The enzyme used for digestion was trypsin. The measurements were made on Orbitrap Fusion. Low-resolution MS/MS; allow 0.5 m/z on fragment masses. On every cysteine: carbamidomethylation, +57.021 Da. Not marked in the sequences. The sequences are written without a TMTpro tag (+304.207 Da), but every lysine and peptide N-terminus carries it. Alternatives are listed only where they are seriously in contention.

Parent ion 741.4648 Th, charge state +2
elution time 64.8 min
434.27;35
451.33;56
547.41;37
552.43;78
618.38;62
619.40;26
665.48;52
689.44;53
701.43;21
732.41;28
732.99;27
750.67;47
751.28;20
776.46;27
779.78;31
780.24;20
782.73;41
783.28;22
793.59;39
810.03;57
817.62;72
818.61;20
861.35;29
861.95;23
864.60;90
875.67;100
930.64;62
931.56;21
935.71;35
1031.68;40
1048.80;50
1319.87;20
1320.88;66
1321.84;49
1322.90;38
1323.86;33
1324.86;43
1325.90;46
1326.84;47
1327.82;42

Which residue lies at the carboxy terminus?
Lysine, K.

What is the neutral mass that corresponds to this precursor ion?
1480.915 Da, where the mass equals 2 times (m/z − 1.00728).

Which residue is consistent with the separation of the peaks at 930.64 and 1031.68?
Gap of 101.04 observed, consistent with residue mass 101.05 for threonine (T).

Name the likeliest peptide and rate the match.
ELAAQITK, 99%

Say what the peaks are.
m/z 434.27: b1
m/z 451.33: y1
m/z 547.41: b2
m/z 552.43: y2
m/z 618.38: b3
m/z 619.40: b3 isotope
m/z 665.48: y3
m/z 689.44: b4
m/z 732.41: precursor-H2O++
m/z 776.46: y4-NH3
m/z 793.59: y4
m/z 817.62: b5
m/z 818.61: b5 isotope
m/z 864.60: y5
m/z 930.64: b6
m/z 931.56: b6 isotope
m/z 935.71: y6
m/z 1031.68: b7
m/z 1048.80: y7

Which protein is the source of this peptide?
alpha-1,2-Mannosidase (MAN1C1, A0A5K1V073), residues 476 to 483 (shared; other genes: 1).

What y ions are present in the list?
y1, y2, y3, y4, y5, y6 and y7.